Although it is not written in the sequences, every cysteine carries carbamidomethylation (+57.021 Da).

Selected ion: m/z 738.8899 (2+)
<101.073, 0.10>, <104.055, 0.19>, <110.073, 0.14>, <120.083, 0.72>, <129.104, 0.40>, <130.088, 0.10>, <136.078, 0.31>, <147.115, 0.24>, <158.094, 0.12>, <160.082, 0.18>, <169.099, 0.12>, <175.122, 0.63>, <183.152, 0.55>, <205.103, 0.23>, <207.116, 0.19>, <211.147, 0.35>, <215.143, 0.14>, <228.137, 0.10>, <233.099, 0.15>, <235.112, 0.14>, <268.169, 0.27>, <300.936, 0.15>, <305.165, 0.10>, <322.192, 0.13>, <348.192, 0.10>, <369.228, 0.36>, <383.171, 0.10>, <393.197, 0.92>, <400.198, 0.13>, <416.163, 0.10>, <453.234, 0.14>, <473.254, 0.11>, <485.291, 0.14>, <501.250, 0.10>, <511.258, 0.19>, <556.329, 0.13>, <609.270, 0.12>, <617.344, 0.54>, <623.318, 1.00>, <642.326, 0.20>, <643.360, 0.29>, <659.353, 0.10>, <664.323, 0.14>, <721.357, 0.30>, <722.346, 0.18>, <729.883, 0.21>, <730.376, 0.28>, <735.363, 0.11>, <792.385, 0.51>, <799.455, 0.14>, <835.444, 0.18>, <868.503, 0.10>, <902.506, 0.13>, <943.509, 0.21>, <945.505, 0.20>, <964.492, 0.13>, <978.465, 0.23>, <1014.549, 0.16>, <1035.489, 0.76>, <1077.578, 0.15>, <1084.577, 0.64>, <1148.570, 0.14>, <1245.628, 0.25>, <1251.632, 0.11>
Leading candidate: GADRIELITDSMR [0.99]
Modifications: none
Elemental formula: C60H105N19O22S
Calculated mass: 1475.7402 Da
Error: +16.9 ppm
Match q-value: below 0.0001
Observed mass: 1475.765 Da
Peak identities: 393.197 [y3+]; 1084.577 [b10+]; 175.122 [y1+]; 617.344 [y10++]; 730.376 [p-NH3++]; 729.883 [p-H2O++]; 642.326 [b6+]; 104.055 [imm(M)]; 835.444 [y7+]; 722.346 [y6+]; 1077.578 [y9+]; 400.198 [b4+]; 964.492 [y8+]; 609.270 [y5+]; 158.094 [y1-NH3+]; 101.073 [a2+]; 868.503 [b8+]; 383.171 [b4-NH3+]
Probably mixed in: MTPLGWGASEEATK (2+), giving 147.115 [y1+]; 233.099 [b2+]; 664.323 [y6+]; 735.363 [y7+]; 792.385 [y8+]; 978.465 [y9+]; 1035.489 [y10+]; 1148.570 [y11+]; 1245.628 [y12+]

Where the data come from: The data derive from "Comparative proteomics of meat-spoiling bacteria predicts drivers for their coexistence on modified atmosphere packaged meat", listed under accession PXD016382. Proteolytic enzyme: trypsin. Tandem mass spectra were obtained on Q Exactive HF-X by means of HCD fragmentation.